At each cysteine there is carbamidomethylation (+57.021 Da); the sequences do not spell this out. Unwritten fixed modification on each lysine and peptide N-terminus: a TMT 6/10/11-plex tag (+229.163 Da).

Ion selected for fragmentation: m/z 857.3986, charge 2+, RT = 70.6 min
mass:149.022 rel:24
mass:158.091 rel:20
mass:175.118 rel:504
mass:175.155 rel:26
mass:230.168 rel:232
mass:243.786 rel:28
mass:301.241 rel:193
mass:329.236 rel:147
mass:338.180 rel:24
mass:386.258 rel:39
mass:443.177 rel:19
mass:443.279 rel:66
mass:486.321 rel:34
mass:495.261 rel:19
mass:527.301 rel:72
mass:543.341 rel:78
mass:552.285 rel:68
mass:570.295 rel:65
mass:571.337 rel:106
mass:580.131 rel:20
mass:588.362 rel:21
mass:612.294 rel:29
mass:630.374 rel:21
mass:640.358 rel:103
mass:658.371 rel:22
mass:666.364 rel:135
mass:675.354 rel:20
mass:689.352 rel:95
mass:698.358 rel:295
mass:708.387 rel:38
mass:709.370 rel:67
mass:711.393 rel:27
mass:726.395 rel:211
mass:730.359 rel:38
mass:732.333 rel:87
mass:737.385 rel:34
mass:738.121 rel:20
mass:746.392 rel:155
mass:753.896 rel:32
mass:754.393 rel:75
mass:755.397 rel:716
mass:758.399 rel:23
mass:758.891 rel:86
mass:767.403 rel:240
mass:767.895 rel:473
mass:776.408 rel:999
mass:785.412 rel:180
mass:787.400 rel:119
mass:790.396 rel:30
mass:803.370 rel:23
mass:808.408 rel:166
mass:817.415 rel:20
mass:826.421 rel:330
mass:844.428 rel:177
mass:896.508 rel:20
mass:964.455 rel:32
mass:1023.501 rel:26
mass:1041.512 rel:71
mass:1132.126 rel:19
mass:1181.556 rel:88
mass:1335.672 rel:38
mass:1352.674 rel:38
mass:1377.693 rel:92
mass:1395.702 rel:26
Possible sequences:
- VGGQSADGGM(+15.99)PT(+79.97)RR (strong, 90%)
- VGGQS(+79.97)ADGGM(+15.99)PTRR (very weak, 10%)
PTMs: oxidation on M10 and phosphorylation on T12; Chemical formula: C62[13C]4H114N22[15N]O26PS; Calculated monoisotopic mass: 1712.7868 Da; Precursor mass error: -2.4 ppm; From protein: Uncharacterized protein (CHLRE_04g216000v5, A0A2K3DTQ6); Observed mass: 1712.783 Da; Residues whose order the peaks leave open: A6-D7, G8-R13
Assigned peaks for the first candidate:
175.118  y1
329.236  b1
386.258  b2
443.279  b3
571.337  b4
658.371  b5
844.428  b7
158.091  y1-NH3
640.358  b5-H2O
711.393  b6-H2O
826.421  b7-H2O
1041.512  b10-CH4SO
301.241  a1
543.341  a4
630.374  a5
808.408  parent-H3PO4(2+)
230.168  intact tag

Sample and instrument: The sample analysed here came from Chlamydomonas reinhardtii. Sample conditions: method: TMT 6-plex, Q Exactive Plus. The sample was digested using trypsin. Fragmentation by HCD.